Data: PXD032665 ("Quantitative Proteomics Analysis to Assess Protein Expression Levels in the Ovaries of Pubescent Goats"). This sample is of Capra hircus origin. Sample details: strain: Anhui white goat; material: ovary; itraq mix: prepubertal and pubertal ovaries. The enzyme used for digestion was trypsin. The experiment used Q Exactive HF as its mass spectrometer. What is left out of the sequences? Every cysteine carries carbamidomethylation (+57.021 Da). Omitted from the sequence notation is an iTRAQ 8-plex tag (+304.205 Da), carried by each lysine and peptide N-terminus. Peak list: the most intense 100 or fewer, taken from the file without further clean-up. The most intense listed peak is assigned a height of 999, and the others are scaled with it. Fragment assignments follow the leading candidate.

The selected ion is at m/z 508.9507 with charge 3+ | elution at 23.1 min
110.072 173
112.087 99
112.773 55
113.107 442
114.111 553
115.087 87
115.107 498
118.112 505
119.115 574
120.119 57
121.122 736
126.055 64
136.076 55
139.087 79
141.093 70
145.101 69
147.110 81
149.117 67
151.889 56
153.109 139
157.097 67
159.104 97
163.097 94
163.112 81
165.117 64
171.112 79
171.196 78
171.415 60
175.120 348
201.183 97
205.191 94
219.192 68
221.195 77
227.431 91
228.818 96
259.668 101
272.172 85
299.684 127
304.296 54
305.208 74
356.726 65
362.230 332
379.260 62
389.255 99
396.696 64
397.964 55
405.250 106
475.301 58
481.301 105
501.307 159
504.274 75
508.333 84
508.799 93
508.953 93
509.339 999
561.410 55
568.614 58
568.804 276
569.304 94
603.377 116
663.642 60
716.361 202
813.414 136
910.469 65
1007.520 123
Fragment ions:
- y1, 175.120
- y3, 389.255
- y4, 504.274
- y6, 716.361
- y7, 813.414
- y8, 910.469
- y9, 1007.520
- b1, 362.230
- b2++, 259.668
- b4++, 356.726
- b5++, 405.250
- b8++, 568.804
- b2-NH3, 501.307
- b3-NH3++, 299.684
- prec+++, 508.953
- Imm-R-NH3, 112.087
- reporter, 113.107
- reporter, 114.111
- reporter, 115.107
- reporter, 118.112
- reporter, 119.115
- reporter, 120.119
- reporter, 121.122
- b8++ 13C, 569.304
Peptide: GRPPPPDDTLR
Estimated probability: 0.99
PTMs: only the fixed ones; Elemental formula: C59[13C]7H109N20[15N]O20; Calculated mass: 1523.8363 Da; Precursor mass error: -3.9 ppm; From protein: Pleckstrin homology domain-containing family H member 3 (PLEKHH3, A0A452DZU4); Protein positions: 535-545